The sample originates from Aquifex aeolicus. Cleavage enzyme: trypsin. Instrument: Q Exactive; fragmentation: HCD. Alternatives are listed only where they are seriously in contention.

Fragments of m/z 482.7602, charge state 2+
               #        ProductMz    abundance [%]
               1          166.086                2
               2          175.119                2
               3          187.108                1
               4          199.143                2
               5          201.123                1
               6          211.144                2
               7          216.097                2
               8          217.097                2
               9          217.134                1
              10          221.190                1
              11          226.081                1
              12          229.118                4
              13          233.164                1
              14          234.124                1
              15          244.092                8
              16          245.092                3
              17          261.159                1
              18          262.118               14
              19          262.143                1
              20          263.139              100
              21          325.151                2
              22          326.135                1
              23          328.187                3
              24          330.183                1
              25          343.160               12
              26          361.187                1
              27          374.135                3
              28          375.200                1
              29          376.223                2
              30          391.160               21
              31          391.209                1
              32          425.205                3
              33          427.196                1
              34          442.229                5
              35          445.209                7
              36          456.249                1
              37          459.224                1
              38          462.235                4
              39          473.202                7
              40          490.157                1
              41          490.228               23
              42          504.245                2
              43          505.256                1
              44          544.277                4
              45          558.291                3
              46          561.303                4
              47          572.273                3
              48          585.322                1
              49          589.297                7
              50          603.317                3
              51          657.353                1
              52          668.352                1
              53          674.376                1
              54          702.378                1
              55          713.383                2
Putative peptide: FNEVVIPF 99%
Formula: C48H69N9O12; Calculated monoisotopic mass: 963.5066 Da; Precursor error: -0.7 ppm; Intensity explained: 82%; Protein match: AB hydrolase-1 domain-containing protein (aq_327, O66664); Species: Aquifex aeolicus; Order not shown by the fragments: F1-N2
Annotation:
166.086 y(1)
263.139 y(2)
376.223 y(3)
262.118 b(2)
391.160 b(3)
490.228 b(4)
589.297 b(5)
702.378 b(6)
245.092 b(2)-NH3
374.135 b(3)-NH3
473.202 b(4)-NH3
572.273 b(5)-NH3
234.124 a(2)
462.235 a(4)
561.303 a(5)
199.143 internal-VV
201.123 internal-EV-CO
211.144 internal-IP
216.097 internal-NE-CO
226.081 internal-NE-H2O
229.118 internal-EV
244.092 internal-NE
325.151 internal-NEV-H2O
328.187 internal-EVV
343.160 internal-NEV
442.229 internal-NEVV